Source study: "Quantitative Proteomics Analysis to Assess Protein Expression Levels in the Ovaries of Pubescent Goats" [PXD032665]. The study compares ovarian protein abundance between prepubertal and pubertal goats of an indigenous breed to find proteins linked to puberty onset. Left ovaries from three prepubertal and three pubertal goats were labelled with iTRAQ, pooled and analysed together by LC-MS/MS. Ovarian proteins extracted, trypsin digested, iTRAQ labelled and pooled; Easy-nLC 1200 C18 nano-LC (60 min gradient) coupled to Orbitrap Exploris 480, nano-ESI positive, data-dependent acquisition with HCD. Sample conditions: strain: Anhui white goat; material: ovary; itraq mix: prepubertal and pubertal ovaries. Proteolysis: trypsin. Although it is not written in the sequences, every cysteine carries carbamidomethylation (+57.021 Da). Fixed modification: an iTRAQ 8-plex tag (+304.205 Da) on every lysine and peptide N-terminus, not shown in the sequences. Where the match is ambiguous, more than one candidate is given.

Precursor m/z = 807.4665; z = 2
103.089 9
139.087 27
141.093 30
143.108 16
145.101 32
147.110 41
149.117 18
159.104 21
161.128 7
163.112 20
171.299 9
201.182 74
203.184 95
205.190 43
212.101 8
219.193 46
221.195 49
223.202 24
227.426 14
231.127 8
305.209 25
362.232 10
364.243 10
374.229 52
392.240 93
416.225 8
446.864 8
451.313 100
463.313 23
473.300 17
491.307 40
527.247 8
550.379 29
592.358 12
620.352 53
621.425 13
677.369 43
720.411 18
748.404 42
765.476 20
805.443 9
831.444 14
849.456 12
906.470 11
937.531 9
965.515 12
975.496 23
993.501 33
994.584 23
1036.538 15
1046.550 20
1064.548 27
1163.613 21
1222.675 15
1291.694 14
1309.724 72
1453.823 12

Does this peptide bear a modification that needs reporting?
No modification to report.

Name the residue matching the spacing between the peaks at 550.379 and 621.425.
A difference of 71.046 is observed; it matches alanine (A), residue mass 71.037.

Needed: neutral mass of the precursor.
Evaluating 2 × (m/z − 1.00728) gives 1612.918 Da.

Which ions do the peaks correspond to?
- 305.209: intact tag
- 364.243: a1
- 374.229: y5-H2O^2
- 392.240: b1
- 451.313: y1
- 463.313: a2
- 473.300: b2-H2O
- 491.307: b2
- 550.379: y2
- 592.358: a3
- 620.352: b3
- 621.425: y3
- 677.369: b4
- 720.411: a5
- 748.404: b5
- 765.476: y5
- 831.444: b6-H2O
- 849.456: b6
- 906.470: b7
- 965.515: a8
- 975.496: b8-H2O
- 993.501: b8
- 994.584: y8
- 1046.550: b9-H2O
- 1064.548: b9
- 1163.613: b10
- 1222.675: y10

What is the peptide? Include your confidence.
1. SVEGATGSAVK: firm

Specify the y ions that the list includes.
y1, y2, y3, y5, y8 and y10.